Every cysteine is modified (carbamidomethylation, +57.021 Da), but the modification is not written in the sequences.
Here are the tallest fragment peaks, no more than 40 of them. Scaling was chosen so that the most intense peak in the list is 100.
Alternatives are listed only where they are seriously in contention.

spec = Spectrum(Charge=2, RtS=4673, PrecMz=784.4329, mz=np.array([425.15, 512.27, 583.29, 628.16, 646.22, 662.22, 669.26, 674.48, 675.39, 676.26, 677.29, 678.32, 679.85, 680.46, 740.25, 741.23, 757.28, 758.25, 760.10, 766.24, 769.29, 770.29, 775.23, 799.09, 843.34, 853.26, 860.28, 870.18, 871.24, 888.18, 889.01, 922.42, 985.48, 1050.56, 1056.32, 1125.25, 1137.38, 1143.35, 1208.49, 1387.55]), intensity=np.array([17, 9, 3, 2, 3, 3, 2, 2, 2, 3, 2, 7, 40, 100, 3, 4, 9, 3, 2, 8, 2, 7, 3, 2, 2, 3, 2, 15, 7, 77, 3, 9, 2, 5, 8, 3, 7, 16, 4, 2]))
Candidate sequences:
  VLFASQEIPASPFR[+6.0201]: 99%
PTMs: a heavy SILAC label on R14; Formula: C67[13C]6H112N18O20; Precursor error: +0.7 ppm; Share of listed intensity explained: 75%; Backbone bonds with an ion: 10 of 13; Source protein: Filamin-B (Flnb, Q80X90); Position in protein: 823-836; Measured neutral mass: 1566.851 Da
Labelled peaks: 425.15 is y3+; 512.27 is y4+; 583.29 is y5+; 628.16 is b6-H2O+; 646.22 is b6+; 662.22 is y6-H2O+; 678.32 is y12++; 680.46 is y6+; 757.28 is b7-H2O+; 860.28 is a8+; 870.18 is b8-H2O+; 888.18 is b8+; 889.01 is b8+ 13C; 922.42 is y8+; 985.48 is b9+; 1050.56 is y9+; 1056.32 is b10+; 1137.38 is y10+; 1143.35 is b11+; 1208.49 is y11+; 1387.55 is b13+

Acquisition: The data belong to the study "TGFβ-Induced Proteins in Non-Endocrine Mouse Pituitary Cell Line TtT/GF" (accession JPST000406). The sample was obtained from Mus musculus. The sample: strain: TtT/GF; material: cultured cells; silac mix: vehicle (light) and TGFβ (heavy); fraction: fraction 11. enzyme=trypsin. MS instrument: LTQ Orbitrap. MS2 resolution: low (0.5 m/z tolerance).